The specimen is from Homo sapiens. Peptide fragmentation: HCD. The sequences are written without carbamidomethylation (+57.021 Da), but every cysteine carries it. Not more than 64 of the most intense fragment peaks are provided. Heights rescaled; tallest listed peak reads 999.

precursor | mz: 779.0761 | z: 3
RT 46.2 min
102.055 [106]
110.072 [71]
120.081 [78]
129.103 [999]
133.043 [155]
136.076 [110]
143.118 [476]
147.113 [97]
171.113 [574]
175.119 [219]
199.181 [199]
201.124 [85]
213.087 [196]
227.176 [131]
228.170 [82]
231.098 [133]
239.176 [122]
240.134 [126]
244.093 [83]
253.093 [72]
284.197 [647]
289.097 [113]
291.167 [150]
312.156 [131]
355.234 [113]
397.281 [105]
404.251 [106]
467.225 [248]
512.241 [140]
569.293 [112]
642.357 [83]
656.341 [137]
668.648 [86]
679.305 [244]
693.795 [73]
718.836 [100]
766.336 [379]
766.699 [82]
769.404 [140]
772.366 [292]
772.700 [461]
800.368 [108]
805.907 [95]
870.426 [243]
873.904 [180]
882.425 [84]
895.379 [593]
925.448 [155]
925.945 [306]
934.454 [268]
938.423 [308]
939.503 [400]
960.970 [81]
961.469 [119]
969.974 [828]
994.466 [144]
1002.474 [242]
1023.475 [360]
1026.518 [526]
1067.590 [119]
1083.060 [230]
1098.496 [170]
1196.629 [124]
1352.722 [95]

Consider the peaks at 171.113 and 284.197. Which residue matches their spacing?
Taking the difference yields 113.084, in agreement with leucine or isoleucine (L/I), residue mass 113.084.

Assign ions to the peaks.
y1-H2O (129.103), y18++ (969.974), b3 (284.197), b2 (171.113), y19++ (1026.518), a2 (143.118), y17-NH3++ (925.945), y17++ (934.454), y16++ (870.426), y20++ (1083.060), internal IL-CO (199.181), internal ET-H2O (213.087), y17-H2O++ (925.448), y3 (291.167), internal ET (231.098), internal IL (227.176), y11 (1196.629), y10 (1067.590), y18-NH3++ (961.469), y4 (404.251), Imm-E (102.055), b4 (397.281), y1 (147.113), y13 (1352.722), y15++ (805.907), internal LS (201.124), y6 (642.357), y18-H2O++ (960.970), Imm-H (110.072)

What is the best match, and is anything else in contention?
AVILAQEEEGVEKPAETHLSGK
Certainty: 0.99
Competing matches: nothing close

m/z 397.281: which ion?
The signal at m/z 397.281 is annotated b4: the first 4 residues (AVIL), charge 1+.

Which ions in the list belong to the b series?
b2, b3 and b4.

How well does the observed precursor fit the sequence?
Since the calculated m/z is 779.0762, the error works out to -0.1 ppm.

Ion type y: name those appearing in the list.
y1, y3, y4, y6, y10, y11, y13, y15, y16, y17, y18, y19 and y20.